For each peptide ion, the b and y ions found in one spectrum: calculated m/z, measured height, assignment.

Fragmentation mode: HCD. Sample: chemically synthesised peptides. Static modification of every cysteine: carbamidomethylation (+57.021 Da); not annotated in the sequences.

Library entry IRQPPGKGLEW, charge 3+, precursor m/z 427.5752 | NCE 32
205.097   0.58 = y1
270.192   0.44 = b2
398.251   1.00 = b3
417.751   0.32 = b8²⁺
474.293   0.16 = b9²⁺
495.304   0.11 = b4
538.814   0.10 = b10²⁺
632.340   0.11 = y5
649.378   0.47 = b6
777.473   0.20 = b7
786.414   0.08 = y7
834.494   0.12 = b8

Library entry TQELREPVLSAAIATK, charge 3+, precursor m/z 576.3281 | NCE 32
147.113   0.21 = y1
230.114   0.54 = b2
248.160   0.21 = y2
319.198   0.26 = y3
359.156   0.08 = b3
379.196   0.13 = b6²⁺
427.722   0.24 = b7²⁺
432.282   0.10 = y4
477.256   0.06 = b8²⁺
503.319   0.24 = y5
533.798   0.09 = b9²⁺
574.356   0.24 = y6
577.314   0.20 = b10²⁺
628.372   0.11 = y12²⁺
661.388   0.78 = y7
684.914   0.28 = y13²⁺
740.412   0.20 = b14²⁺
749.435   1.00 = y14²⁺
757.384   0.27 = b6
774.472   0.54 = y8
813.465   0.16 = y15²⁺
854.437   0.04 = b7
953.505   0.43 = b8
970.593   0.04 = y10
1066.589   0.11 = b9

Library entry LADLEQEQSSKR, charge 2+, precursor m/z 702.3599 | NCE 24
175.119   0.19 = y1
185.128   0.16 = b2
300.155   0.53 = b3
303.214   0.03 = y2
390.246   0.10 = y3
413.239   0.15 = b4
431.723   0.02 = y7²⁺
477.278   0.21 = y4
496.244   0.07 = y8²⁺
542.282   0.20 = b5
552.786   0.80 = y9²⁺
605.337   0.27 = y5
610.299   1.00 = y10²⁺
645.818   0.56 = y11²⁺
670.341   0.09 = b6
734.379   0.41 = y6
799.383   0.10 = b7
862.438   0.73 = y7
927.442   0.03 = b8
991.480   0.65 = y8
1104.564   0.16 = y9
1219.591   0.27 = y10
1229.601   0.05 = b11

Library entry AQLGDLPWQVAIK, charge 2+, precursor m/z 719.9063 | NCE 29
147.113   0.07 = y1
200.103   0.99 = b2
260.197   0.04 = y2
313.187   0.15 = b3
331.234   0.13 = y3
370.208   0.02 = b4
421.250   0.06 = y7²⁺
430.302   0.10 = y4
477.792   0.01 = y8²⁺
485.235   0.07 = b5
558.361   0.06 = y5
598.320   0.07 = b6
620.358   0.03 = y11²⁺
744.440   0.05 = y6
841.493   1.00 = y7
881.452   0.01 = b8
954.577   0.25 = y8
1009.510   0.01 = b9
1069.604   0.14 = y9
1108.579   0.02 = b10
1126.625   0.66 = y10
1179.616   0.01 = b11
1239.710   0.63 = y11

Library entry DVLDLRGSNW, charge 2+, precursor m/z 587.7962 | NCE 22
205.097   0.25 = y1
215.103   0.72 = b2
319.140   0.12 = y2
328.187   0.17 = b3
406.172   0.01 = y3
424.206   0.01 = y7²⁺
443.214   0.12 = b4
463.194   0.07 = y4
480.749   0.70 = y8²⁺
485.751   0.02 = b9²⁺
530.283   0.03 = y9²⁺
556.298   0.05 = b5
619.295   0.14 = y5
712.399   0.16 = b6
732.379   0.25 = y6
769.420   0.03 = b7
847.406   0.69 = y7
856.452   0.14 = b8
960.490   1.00 = y8
970.495   0.48 = b9

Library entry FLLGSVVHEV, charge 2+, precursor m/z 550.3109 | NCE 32
118.086   0.02 = y1
247.129   0.01 = y2
261.160   0.84 = b2
374.244   0.03 = b3
384.188   0.77 = y3
420.235   0.02 = y8²⁺
483.256   0.21 = y4
582.325   0.07 = y5
669.357   0.15 = y6
726.378   0.69 = y7
839.462   1.00 = y8
952.546   0.09 = y9